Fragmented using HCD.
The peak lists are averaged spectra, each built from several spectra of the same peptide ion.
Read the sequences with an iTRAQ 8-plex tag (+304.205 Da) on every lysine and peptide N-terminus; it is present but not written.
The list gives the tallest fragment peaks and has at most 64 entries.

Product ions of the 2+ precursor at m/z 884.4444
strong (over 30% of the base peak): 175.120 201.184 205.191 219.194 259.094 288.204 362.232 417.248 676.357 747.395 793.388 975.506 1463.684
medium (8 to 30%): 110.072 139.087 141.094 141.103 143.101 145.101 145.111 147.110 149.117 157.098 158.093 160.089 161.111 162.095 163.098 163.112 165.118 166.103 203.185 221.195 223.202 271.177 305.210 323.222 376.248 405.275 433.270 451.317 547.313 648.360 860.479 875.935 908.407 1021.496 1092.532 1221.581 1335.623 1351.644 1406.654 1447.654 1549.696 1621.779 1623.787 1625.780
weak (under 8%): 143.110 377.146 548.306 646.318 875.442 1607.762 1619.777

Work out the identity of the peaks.
y1 (175.120), y2 (288.204), y3 (417.248), y5 (646.318), y6 (793.388), y7 (908.407), y8 (1021.496), y9 (1092.532), y10 (1221.581), y11 (1335.623), y12 (1406.654), b1 (362.232), b2 (433.270), b3 (547.313), b4 (676.357), b5 (747.395), b6 (860.479), b7 (975.506), b10 (1351.644), y1-NH3 (158.093), y2-NH3 (271.177), b11-NH3 (1463.684), a2 (405.275), a4 (648.360), prec-H2O++ (875.442), prec-NH3++ (875.935), int(DFN) (377.146), tag ion (305.210)

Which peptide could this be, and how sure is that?
GANEAIDFNDELR
Conf.: very high

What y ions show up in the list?
y1, y2, y3, y5, y6, y7, y8, y9, y10, y11 and y12.

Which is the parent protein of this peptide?
Lysine--tRNA ligase, heat inducible (lysU, P0A8N5), residues 8 to 20.